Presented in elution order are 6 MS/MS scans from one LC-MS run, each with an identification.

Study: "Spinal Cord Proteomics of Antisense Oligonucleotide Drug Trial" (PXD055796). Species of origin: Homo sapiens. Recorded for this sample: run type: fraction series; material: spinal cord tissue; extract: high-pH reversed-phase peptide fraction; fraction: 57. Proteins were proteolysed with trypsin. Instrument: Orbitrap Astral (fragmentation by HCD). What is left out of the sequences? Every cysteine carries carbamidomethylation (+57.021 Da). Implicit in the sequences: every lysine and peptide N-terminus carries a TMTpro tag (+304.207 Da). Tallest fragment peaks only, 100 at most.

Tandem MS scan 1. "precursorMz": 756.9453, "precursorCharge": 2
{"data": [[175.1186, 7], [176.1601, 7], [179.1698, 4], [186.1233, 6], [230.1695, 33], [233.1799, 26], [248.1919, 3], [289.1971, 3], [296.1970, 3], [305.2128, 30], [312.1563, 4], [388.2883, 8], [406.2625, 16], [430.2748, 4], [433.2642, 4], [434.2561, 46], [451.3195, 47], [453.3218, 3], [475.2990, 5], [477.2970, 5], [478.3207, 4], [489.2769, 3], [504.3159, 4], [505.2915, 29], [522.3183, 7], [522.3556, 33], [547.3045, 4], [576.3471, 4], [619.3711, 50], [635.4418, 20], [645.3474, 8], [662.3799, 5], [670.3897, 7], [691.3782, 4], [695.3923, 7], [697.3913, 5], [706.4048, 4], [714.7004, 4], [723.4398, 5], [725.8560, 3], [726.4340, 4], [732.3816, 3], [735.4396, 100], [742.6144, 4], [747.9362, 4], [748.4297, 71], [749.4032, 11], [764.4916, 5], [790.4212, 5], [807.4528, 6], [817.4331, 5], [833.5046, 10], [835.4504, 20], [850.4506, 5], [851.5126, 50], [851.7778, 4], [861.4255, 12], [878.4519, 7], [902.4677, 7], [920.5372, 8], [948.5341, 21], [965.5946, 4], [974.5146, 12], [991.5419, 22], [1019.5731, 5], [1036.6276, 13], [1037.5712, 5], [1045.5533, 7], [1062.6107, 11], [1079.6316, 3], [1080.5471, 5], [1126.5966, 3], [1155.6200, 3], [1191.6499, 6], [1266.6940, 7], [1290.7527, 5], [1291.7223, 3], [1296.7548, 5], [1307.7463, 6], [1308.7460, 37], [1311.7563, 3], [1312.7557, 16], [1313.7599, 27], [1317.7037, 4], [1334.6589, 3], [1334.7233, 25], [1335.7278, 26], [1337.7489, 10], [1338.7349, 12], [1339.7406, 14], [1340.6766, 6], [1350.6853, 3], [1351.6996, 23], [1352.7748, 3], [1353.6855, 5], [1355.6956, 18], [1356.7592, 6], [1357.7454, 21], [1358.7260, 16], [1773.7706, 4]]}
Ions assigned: [(451.3195, "y1 +K"), (522.3556, "y2 +A"), (635.4418, "y3 +L"), (764.4916, "y4 +E"), (851.5126, "y5 +S"), (1079.6316, "y7 +AR[Deamidated]"), (434.2561, "b1 +E"), (505.2915, "b2 +A"), (662.3799, "b3 +R[Deamidated]"), (749.4032, "b4 +S"), (878.4519, "b5 +E"), (991.5419, "b6 +L"), (833.5046, "y5-H2O"), (1062.6107, "y7-NH3"), (645.3474, "b3-NH3"), (732.3816, "b4-NH3"), (861.4255, "b5-NH3"), (974.5146, "b6-NH3"), (1045.5533, "b7-NH3"), (406.2625, "a1"), (477.2970, "a2"), (747.9362, "precursor-H2O++"), (748.4297, "precursor-NH3++"), (305.2128, "whole tag")]
Proposed peptide: EAR[Deamidated]SELAK 90%
Molecular formula: C53[13C]14H115N13[15N]4O21 | Source protein: Microtubule-associated protein 1A (MAP1A, P78559) | Species: Homo sapiens

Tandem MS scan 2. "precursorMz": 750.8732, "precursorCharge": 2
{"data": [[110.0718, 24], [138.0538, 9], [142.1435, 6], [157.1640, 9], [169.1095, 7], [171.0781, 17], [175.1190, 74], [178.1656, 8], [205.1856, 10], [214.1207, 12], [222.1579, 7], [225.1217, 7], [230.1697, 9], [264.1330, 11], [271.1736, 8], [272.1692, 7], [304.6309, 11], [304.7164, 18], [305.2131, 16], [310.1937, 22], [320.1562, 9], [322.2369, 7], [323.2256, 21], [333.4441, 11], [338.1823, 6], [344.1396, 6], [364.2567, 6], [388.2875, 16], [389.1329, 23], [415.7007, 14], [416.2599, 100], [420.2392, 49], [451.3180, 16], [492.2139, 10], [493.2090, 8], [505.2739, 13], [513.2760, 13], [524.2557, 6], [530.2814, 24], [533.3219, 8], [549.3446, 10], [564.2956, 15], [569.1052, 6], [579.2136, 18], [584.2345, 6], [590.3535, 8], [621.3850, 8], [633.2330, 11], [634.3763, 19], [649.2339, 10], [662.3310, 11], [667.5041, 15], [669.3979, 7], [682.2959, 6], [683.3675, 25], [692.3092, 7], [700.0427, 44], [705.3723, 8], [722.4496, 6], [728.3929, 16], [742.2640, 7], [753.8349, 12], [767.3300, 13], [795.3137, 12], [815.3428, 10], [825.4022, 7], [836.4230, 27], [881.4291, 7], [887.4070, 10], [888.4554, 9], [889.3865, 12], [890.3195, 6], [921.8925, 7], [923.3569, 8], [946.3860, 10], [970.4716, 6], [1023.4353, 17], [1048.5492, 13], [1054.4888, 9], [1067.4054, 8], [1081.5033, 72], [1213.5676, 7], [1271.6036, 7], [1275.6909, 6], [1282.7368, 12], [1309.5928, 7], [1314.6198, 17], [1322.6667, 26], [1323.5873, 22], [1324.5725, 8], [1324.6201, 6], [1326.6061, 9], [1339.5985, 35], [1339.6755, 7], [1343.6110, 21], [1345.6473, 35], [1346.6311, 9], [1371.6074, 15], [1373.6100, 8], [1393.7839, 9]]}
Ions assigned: [(175.1190, "y1 +R"), (416.2599, "y3 +QL"), (662.3310, "y5 +MN[Deamidated]"), (1081.5033, "y9"), (420.2392, "b1 +D"), (564.2956, "b3 +SG"), (970.4716, "b6 +FQM"), (1213.5676, "b8 +N[Deamidated]Q"), (1326.6061, "b9 +L"), (271.1736, "y2-NH3"), (513.2760, "y4-H2O"), (1309.5928, "b9-NH3"), (305.2131, "whole tag")]
Proposed peptide: DSGFQMN[Deamidated]QLR 95%
Molecular formula: C57[13C]7H102N16[15N]2O21S | Source protein: Serotransferrin (TF, P02787) | Species: Homo sapiens

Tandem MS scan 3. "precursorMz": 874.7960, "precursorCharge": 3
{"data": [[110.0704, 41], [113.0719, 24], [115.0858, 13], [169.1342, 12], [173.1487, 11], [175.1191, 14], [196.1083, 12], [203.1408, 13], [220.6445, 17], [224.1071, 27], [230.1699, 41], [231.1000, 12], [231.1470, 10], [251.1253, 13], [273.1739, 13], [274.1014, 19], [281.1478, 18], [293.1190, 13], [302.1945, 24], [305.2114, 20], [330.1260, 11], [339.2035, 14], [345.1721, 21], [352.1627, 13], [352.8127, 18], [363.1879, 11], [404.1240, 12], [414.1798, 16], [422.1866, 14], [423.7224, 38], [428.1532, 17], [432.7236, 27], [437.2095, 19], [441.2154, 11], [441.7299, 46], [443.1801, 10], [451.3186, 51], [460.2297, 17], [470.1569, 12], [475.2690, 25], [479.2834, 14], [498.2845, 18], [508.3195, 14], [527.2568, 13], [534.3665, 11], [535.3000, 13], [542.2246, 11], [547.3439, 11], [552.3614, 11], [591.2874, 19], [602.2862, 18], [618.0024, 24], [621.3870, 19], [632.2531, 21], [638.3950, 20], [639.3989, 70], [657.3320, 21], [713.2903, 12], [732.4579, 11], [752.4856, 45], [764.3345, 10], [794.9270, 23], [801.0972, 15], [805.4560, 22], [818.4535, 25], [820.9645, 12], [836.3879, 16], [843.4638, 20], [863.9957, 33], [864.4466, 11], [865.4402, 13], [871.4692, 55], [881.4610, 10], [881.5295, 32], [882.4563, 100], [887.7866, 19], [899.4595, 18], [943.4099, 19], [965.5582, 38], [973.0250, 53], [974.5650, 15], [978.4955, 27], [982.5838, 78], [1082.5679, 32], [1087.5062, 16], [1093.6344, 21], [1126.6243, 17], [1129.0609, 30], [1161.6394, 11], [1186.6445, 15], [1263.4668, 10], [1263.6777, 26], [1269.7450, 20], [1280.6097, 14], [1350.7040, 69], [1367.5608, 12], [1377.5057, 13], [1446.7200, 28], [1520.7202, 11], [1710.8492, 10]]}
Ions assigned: [(451.3186, "y1 +K"), (552.3614, "y2 +T"), (639.3989, "y3 +S"), (752.4856, "y4 +I"), (881.5295, "y5 +E"), (982.5838, "y6 +T"), (535.3000, "b2 +TE"), (882.4563, "b5 +M[Oxidation]VT"), (1082.5679, "b7 +IS"), (534.3665, "y2-H2O"), (621.3870, "y3-H2O"), (965.5582, "y6-NH3"), (818.4535, "b5-CH4SO"), (864.4466, "b5-H2O"), (274.1014, "int(SDA)"), (305.2114, "whole tag")]
Proposed peptide: TEM[Oxidation]VTISDASQ[Deamidated]RTEISTK 85%
Molecular formula: C97[13C]14H190N24[15N]4O41S | Source protein: Band 4.1-like protein 2 (EPB41L2, O43491) | Species: Homo sapiens

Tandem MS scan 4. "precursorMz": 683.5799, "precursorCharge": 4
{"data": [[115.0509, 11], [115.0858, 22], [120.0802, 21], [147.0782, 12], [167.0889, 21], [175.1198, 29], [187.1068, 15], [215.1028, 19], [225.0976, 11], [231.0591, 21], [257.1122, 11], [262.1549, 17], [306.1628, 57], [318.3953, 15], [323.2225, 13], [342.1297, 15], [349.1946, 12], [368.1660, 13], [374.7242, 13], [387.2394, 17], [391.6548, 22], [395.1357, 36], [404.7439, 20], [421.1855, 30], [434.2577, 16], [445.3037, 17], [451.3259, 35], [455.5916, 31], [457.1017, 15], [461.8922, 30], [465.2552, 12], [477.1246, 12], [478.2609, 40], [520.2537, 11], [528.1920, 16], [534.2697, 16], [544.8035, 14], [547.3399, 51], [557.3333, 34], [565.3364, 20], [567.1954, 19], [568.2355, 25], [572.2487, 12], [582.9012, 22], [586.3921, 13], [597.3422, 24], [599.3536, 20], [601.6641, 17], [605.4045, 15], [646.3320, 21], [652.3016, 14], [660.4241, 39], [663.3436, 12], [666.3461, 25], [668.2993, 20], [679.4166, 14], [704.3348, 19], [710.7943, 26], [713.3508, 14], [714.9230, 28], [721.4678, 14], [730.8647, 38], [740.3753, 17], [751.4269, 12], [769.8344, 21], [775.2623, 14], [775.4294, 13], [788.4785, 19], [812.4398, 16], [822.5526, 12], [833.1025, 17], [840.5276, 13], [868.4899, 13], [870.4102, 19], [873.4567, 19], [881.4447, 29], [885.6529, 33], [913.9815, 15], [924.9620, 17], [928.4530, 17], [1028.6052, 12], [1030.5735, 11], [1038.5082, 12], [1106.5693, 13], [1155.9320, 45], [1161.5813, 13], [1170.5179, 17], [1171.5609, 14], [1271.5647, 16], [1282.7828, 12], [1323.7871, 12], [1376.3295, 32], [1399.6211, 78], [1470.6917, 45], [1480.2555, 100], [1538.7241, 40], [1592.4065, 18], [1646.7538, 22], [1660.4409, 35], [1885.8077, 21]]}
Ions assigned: [(175.1198, "y1 +R"), (306.1628, "y2 +M"), (421.1855, "y3 +D"), (534.2697, "y4 +I"), (881.4447, "y7 +SFL"), (1170.5179, "y9 +EC"), (1271.5647, "y10 +T"), (434.2577, "b1 +E"), (547.3399, "b2 +L"), (660.4241, "b3 +L"), (788.4785, "b4 +Q"), (120.0802, "imm F")]
Proposed peptide: ELLQNADDANATECSFLIDMR selected as M+1 98%
Molecular formula: C108[13C]7H185N29[15N]2O41S2 | Source protein: Sacsin (SACS, Q9NZJ4) | Species: Homo sapiens

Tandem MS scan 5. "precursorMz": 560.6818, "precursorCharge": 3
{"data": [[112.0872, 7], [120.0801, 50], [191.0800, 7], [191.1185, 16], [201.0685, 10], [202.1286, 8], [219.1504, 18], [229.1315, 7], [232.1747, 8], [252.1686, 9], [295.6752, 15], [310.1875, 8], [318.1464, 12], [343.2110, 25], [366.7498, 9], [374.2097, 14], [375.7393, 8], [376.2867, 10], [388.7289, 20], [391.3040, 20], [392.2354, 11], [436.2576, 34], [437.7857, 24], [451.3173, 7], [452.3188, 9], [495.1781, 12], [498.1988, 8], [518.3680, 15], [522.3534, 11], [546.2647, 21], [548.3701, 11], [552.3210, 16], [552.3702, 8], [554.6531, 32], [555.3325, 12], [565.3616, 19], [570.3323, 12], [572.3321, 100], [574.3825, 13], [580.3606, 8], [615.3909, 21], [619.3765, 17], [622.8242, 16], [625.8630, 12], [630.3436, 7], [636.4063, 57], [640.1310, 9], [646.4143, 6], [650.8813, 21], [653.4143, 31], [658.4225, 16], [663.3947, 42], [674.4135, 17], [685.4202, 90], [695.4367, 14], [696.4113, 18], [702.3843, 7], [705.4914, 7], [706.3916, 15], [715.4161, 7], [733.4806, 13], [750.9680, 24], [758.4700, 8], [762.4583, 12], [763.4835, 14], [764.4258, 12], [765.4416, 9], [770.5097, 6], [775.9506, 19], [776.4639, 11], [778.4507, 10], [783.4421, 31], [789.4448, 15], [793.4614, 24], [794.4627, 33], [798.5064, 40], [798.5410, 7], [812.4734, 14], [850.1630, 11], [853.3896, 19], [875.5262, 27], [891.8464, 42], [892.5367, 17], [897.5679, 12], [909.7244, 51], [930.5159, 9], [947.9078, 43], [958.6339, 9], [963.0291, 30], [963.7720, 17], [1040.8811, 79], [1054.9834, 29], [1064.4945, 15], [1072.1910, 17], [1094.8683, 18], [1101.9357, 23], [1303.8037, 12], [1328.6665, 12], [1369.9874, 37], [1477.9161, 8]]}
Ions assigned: [(451.3173, "y1 +K"), (565.3616, "y2 +N"), (636.4063, "y3 +A"), (392.2354, "y4++ +F"), (572.3321, "b3 +D[Dehydrated]AV"), (685.4202, "b4 +L"), (798.5064, "b5 +L"), (897.5679, "b6 +V"), (619.3765, "y3-NH3"), (310.1875, "y3-NH3++"), (770.5097, "a5"), (120.0801, "imm F")]
Proposed peptide: D[Dehydrated]AVLLVFANK 85%
Molecular formula: C67[13C]14H132N14[15N]4O19

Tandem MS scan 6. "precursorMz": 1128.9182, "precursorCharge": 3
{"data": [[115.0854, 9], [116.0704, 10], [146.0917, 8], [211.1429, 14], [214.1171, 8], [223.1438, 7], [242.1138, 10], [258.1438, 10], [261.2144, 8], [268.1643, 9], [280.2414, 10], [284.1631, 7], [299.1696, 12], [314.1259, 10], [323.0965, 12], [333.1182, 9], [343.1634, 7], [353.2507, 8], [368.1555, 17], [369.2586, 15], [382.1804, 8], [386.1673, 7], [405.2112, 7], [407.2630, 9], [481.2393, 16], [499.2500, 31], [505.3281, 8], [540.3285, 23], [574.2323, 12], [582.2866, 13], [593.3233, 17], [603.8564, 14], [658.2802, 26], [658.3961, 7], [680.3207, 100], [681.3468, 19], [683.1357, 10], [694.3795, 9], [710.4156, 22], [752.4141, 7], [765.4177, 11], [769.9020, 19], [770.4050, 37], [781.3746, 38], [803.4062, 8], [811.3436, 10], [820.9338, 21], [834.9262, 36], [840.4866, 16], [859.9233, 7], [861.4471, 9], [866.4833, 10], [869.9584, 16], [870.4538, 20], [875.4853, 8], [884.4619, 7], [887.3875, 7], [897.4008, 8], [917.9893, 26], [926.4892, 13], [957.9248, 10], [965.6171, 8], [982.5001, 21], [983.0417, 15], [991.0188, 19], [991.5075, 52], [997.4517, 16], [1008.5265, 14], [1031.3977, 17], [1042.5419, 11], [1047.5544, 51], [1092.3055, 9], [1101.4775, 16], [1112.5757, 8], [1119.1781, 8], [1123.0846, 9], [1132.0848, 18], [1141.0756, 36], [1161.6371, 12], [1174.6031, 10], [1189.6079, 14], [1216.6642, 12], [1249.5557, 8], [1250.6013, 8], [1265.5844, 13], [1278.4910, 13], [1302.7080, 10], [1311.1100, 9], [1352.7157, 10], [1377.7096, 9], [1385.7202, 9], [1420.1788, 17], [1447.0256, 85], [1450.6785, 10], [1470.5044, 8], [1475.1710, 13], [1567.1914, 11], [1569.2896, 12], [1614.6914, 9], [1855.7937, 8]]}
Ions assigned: [(680.3207, "y7"), (781.3746, "y8 +T"), (1161.6371, "y12"), (369.2586, "b1++ +K"), (965.6171, "b3 +LD"), (770.4050, "b8++"), (834.9262, "b9++ +E"), (870.4538, "b10++ +A"), (991.5075, "b12++ +LE"), (1112.5757, "b14++ +LE"), (1141.0756, "b15++ +G"), (1189.6079, "b16++ +P"), (1302.7080, "b18++ +LI"), (1385.7202, "y14-H2O"), (861.4471, "b10-H2O++"), (917.9893, "b11-H2O++"), (982.5001, "b12-H2O++"), (1132.0848, "b15-H2O++"), (242.1138, "int(PGS)"), (258.1438, "int(GSI)"), (268.1643, "int(GPL)"), (386.1673, "int(PGSGS)"), (499.2500, "int(PGSGSI)")]
Proposed peptide: KLDDQSEDEALELEGPLITPGSGSIY 90%
Molecular formula: C136[13C]14H240N30[15N]4O53 | Source protein: Fermitin family homolog 2 (FERMT2, Q96AC1) | Species: Homo sapiens | Peptide ends: one end was not made by the enzyme